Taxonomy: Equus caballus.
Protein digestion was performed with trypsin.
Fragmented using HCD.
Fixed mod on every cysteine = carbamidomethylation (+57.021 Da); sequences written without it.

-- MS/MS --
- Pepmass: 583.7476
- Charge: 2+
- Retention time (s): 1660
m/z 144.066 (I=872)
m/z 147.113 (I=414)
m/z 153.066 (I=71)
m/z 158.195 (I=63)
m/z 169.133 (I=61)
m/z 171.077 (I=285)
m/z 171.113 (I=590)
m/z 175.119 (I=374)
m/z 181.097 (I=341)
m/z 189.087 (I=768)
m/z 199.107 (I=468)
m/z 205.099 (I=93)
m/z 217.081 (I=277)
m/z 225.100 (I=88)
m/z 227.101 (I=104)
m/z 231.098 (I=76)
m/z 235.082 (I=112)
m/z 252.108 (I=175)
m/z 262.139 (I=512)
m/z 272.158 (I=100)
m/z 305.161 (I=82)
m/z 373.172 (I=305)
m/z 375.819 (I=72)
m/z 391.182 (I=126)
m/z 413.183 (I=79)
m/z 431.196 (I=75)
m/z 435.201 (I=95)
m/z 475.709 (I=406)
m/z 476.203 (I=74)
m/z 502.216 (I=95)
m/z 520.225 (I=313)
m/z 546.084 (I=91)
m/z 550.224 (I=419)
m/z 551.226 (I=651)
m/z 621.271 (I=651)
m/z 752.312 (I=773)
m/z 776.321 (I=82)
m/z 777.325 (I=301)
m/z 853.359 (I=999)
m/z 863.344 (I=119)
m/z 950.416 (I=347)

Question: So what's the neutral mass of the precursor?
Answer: Applying (m/z − 1.00728) × 2 yields 1165.481 Da.

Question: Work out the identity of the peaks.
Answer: y1 +K = 147.113, y2 +D = 262.139, y3 +E = 391.182, y4 +E = 520.225, y5 +T = 621.271, y6 +M = 752.312, y7 +T = 853.359, y8 +P = 950.416, y8 2+ = 475.709, b2 +DT = 217.081, y3-H2O = 373.172, y4-H2O = 502.216, a2 = 189.087, int. TP-CO = 171.113, int. TP-H2O = 181.097, int. TP = 199.107, int. TE = 231.098, int. TPTM = 431.196

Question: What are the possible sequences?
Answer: DTPTMTEEDK (prob. 0.99)

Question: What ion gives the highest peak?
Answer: m/z: 853.359 | Ion: y7 | Description: the last 7 residues (TMTEEDK), charge 1+

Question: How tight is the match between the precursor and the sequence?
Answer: Theoretical m/z 583.7477; mass error -0.2 ppm.

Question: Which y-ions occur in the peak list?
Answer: y1, y2, y3, y4, y5, y6, y7 and y8.

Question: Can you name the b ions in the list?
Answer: b2.